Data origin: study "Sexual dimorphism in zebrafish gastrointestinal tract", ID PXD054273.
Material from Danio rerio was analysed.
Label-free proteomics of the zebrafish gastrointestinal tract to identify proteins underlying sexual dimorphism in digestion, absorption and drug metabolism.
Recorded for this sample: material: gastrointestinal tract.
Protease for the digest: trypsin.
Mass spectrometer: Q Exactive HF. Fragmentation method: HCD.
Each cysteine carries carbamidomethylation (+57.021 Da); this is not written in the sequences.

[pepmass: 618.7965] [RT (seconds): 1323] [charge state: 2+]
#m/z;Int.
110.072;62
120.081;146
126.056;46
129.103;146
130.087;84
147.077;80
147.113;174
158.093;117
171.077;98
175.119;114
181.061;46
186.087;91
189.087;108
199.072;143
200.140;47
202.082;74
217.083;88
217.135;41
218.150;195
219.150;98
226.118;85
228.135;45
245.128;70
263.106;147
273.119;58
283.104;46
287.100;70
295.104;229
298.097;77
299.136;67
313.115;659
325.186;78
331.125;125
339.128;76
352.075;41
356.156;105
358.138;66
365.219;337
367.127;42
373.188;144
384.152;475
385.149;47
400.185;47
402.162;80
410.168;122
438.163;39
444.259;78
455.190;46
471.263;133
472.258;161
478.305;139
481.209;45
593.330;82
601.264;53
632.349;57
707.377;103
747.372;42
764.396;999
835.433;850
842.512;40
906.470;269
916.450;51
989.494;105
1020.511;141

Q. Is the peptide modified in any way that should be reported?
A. None.

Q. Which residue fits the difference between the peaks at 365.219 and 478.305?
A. The difference is 113.086, which corresponds to leucine or isoleucine (L/I), residue mass 113.084.

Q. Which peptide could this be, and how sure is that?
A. {"ESNAAGNDIFAK": "99%"}

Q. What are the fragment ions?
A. {"immonium F": 120.08, "y(1)-H2O": 129.10, "y(1)-NH3": 130.09, "y(1)": 147.11, "int(NA-CO)": 158.09, "int(NA)": 186.09, "a(2)": 189.09, "b(2)-H2O": 199.07, "y(2)-H2O": 200.14, "int(SN)": 202.08, "b(2)": 217.08, "y(2)": 218.15, "int(SNA)": 273.12, "int(GND)": 287.10, "b(3)-H2O": 313.12, "b(3)": 331.13, "int(AGND)": 358.14, "y(3)": 365.22, "b(4)-H2O": 384.15, "int(GNDI)": 400.19, "b(4)": 402.16, "b(5)-H2O": 455.19, "y(4)": 478.31, "y(5)": 593.33, "y(6)": 707.38, "y(7)-NH3": 747.37, "y(7)": 764.40, "y(8)": 835.43, "y(9)": 906.47, "y(10)": 1020.51}